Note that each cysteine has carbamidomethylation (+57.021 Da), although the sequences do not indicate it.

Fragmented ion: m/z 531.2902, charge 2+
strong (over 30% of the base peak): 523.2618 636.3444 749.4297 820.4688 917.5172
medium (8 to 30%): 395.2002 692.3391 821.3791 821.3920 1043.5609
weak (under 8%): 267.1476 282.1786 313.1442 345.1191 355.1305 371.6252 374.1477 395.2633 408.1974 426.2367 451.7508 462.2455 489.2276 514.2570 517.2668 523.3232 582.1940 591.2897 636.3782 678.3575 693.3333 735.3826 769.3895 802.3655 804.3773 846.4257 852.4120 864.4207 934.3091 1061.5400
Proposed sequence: GSPAIIQGYR (near certain, 99%)
Modifications: none
Matched intensity: 69%
Taxon: Caulobacter vibrioides
Annotated peaks: 282.18 (int. PAI); 395.20 (y3); 395.26 (int. PAII); 426.24 (b5); 523.26 (y4); 523.32 (int. PAIIQ); 636.34 (y5); 749.43 (y6); 820.47 (y7); 917.52 (y8)

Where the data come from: Organism: Caulobacter vibrioides NA1000. The sample: strain: NA1000; medium: PYE. The protease used was trypsin. Instrument = timsTOF Pro.